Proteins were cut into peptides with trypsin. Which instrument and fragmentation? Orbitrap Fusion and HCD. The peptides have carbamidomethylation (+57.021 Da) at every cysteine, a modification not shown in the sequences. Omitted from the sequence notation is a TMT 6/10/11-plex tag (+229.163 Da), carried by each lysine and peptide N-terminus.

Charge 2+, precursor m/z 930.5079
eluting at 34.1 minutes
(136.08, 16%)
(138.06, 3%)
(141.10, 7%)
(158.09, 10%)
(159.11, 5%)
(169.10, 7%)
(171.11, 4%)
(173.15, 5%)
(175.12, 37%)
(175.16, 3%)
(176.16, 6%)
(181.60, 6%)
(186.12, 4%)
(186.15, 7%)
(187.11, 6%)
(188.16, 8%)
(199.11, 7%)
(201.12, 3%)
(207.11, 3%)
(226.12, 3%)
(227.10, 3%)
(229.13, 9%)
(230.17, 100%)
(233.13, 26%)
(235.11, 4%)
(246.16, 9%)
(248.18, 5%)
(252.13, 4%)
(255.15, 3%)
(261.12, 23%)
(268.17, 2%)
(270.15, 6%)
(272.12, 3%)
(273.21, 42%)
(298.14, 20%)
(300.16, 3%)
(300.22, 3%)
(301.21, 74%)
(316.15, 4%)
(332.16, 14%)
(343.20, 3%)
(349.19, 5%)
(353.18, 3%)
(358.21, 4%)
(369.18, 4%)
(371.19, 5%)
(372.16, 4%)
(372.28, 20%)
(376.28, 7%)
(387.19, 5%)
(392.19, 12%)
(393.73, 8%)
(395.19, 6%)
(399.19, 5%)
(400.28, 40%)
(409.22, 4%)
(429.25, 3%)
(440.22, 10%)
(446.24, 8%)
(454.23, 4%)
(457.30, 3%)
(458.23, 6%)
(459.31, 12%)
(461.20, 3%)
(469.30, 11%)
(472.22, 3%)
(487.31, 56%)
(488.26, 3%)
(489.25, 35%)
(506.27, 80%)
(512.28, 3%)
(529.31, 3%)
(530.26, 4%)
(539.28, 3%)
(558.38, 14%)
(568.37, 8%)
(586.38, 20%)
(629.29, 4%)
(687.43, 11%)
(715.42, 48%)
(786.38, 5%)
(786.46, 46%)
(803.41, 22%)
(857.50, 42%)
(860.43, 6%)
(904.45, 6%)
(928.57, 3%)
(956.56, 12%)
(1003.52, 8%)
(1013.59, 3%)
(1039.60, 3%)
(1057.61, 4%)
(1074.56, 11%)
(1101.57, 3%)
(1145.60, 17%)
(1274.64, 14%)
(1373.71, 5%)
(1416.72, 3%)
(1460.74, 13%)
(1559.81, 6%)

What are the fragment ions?
175.12  y1
246.16  y2
409.22  y3
506.27  y4
803.41  y7
904.45  y8
1003.52  y9
1074.56  y10
1145.60  y11
1274.64  y12
1373.71  y13
1460.74  y14
1559.81  y15
301.21  b1
400.28  b2
487.31  b3
586.38  b4
715.42  b5
786.46  b6
857.50  b7
956.56  b8
1057.61  b9
158.09  y1-NH3
229.13  y2-NH3
392.19  y3-NH3
488.26  y4-H2O
489.25  y4-NH3
786.38  y7-NH3
469.30  b3-H2O
568.37  b4-H2O
1039.60  b9-H2O
273.21  a1
372.28  a2
459.31  a3
558.38  a4
687.43  a5
928.57  a8
141.10  internal-PA-CO
159.11  internal-VS-CO
169.10  internal-PA
171.11  internal-AV
187.11  internal-VS
199.11  internal-TP
201.12  internal-VT
207.11  internal-YA-CO
227.10  internal-EP
233.13  internal-PY-CO
235.11  internal-YA
252.13  internal-TPA-H2O
261.12  internal-PY
270.15  internal-TPA
272.12  internal-EAA
298.14  internal-PAE
300.16  internal-VEA
316.15  internal-SVE
332.16  internal-PYA
343.20  internal-AAVT
371.19  internal-VEAA
387.19  internal-SVEA
395.19  internal-PAEP
399.19  internal-TPAE
461.20  internal-AEPY
629.29  internal-PAEPYA
136.08  Imm-Y
230.17  tag ion

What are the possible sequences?
* AVSVEAAVTPAEPYAR - 99%